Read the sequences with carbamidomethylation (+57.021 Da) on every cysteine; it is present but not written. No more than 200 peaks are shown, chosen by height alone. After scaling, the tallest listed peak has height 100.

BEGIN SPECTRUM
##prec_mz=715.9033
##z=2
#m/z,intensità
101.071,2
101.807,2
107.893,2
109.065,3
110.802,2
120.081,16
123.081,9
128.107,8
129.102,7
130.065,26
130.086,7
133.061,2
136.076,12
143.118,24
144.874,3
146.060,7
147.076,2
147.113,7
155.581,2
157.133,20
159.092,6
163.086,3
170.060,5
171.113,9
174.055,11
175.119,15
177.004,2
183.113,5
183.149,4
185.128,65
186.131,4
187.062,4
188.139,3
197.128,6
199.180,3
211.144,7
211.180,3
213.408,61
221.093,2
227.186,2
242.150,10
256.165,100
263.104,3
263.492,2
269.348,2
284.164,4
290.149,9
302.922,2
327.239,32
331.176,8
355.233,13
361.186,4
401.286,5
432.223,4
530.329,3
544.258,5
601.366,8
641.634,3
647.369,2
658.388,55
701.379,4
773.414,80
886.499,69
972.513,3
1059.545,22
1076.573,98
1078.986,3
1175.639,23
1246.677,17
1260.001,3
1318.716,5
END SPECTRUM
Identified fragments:
* 143.118 = internal-AV-28
* 157.133 = a2
* 159.092 = immonium W
* 171.113 = internal-AV
* 175.119 = y1
* 185.128 = b2
* 186.131 = b2 13C
* 242.150 = internal-AAV
* 256.165 = b3
* 290.149 = internal-VW[+3.9949]
* 327.239 = a4
* 355.233 = b4
* 361.186 = internal-AVW[+3.9949]
* 401.286 = y3
* 432.223 = internal-AAVW[+3.9949]
* 530.329 = y4
* 601.366 = y5
* 658.388 = b6
* 773.414 = b7
* 886.499 = y8
* 1059.545 = y9-17
* 1076.573 = y9
* 1175.639 = y10
* 1246.677 = y11
Matches:
1. IAAVW[+3.9949]LDGAELLR (0.85)
2. anything else (0.15)
Monoisotopic mass: 1429.7929 Da
Share of listed intensity explained: 70%
Bond coverage: 10 of 12
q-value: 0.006
Observed mass: 1429.792 Da
Stretches of unproven order: I1-A2

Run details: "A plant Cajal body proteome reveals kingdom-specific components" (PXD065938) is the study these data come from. Sampled organism(s): Nicotiana benthamiana. Formaldehyde-fixed leaves; FANS then FAPS of CoilinA-GFP particles, ultracentrifugation; or TurboID biotin labelling with streptavidin enrichment. SDS-PAGE in-gel digestion, C18 StageTips; nanoLC-MS/MS on Exploris 480 (top20 HCD) or Q Exactive HF (top7). Recorded for this sample: material: leaf; extract: streptavidin-enriched biotinylated proteins; treatment: biotin labelling; method: Q Exactive HF, top7; pooled peak list. The enzyme used for digestion was trypsin. These are deconvoluted peaks, so an ion of higher charge, the precursor included, can appear at its 1+ m/z.